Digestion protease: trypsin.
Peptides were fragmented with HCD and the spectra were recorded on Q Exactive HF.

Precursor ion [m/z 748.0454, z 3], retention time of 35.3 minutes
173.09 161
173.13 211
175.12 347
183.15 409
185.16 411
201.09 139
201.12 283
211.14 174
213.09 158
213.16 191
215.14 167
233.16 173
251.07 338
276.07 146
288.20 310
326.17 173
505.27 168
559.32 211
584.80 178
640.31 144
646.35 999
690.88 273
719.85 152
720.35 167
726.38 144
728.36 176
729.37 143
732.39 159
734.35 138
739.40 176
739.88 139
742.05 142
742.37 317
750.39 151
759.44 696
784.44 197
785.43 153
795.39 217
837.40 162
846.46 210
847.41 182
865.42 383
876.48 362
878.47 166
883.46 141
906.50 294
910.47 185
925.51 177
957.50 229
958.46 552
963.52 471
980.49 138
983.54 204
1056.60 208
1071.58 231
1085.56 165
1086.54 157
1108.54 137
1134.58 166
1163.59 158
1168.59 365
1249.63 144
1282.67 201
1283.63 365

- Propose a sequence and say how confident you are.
  EAFRVFDKDGNGFISAAELR
Match probability: 99%

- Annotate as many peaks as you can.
  a2+ at 173.09, y1+ at 175.12, b2+ at 201.09, y2+ at 288.20, y5+ at 559.32, b11++ at 640.31, y6+ at 646.35, b6-H2O+ at 732.39, precursor-H2O+++ at 742.05, precursor-NH3+++ at 742.37, b6+ at 750.39, y7+ at 759.44, b7-H2O+ at 847.41, b7+ at 865.42, y8+ at 906.50, y9+ at 963.52, b9+ at 1108.54, y11+ at 1134.58, y12+ at 1249.63

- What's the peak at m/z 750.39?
  m/z: 750.39 | Ion: b6+ | Description: the first 6 residues (EAFRVF), charge 1+

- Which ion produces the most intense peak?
  m/z 646.35 represents y6+, namely the last 6 residues (SAAELR), charge 1+.

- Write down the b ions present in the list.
  b2, b6, b7, b9 and b11.

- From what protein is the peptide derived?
  EF-hand domain-containing protein (pdam_00011428, A0A3M6USF3, Pocillopora damicornis), residues 40 to 59; it is shared, with other genes numbering 1.